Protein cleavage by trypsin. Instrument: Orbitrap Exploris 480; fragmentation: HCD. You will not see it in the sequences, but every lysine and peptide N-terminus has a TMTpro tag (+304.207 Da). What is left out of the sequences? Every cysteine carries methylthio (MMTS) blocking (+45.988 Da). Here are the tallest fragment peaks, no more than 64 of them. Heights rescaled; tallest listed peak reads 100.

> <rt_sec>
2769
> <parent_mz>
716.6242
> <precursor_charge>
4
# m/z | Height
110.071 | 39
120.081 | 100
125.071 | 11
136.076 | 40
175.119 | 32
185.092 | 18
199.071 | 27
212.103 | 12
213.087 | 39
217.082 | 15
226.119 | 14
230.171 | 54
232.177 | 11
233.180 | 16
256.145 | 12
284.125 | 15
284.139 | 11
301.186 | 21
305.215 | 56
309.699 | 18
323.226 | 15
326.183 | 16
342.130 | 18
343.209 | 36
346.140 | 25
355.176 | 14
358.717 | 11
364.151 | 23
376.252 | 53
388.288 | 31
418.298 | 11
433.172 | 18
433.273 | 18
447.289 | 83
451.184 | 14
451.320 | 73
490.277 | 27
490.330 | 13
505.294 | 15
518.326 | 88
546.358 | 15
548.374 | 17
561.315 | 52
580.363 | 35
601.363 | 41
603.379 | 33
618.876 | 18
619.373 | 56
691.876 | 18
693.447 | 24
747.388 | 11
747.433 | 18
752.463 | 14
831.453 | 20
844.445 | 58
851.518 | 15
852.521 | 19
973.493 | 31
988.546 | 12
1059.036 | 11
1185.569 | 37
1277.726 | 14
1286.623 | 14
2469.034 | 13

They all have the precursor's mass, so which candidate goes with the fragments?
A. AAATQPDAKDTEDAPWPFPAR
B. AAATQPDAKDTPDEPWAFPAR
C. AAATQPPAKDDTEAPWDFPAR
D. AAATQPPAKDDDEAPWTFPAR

B, sequence AAATQPDAKDTPDEPWAFPAR.

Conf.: secure
Assignments:
120.081 F immonium
175.119 y1
185.092 int(PD-28)
199.071 int(DT-18)
213.087 int(PD)
217.082 int(DT)
226.119 int(QP)
256.145 int(PW-28)
284.125 int(PDA)
284.139 int(PW)
305.215 intact tag
326.183 y3-17
342.130 int(PDE)
343.209 y3
355.176 int(PWA)
376.252 b1
447.289 b2
490.277 y4
490.330 a3
518.326 b3
561.315 y5
601.363 b4-18
619.373 b4
747.388 y6
747.433 b5
831.453 b11-17^2
844.445 y7
973.493 y8
1185.569 y10
1286.623 y11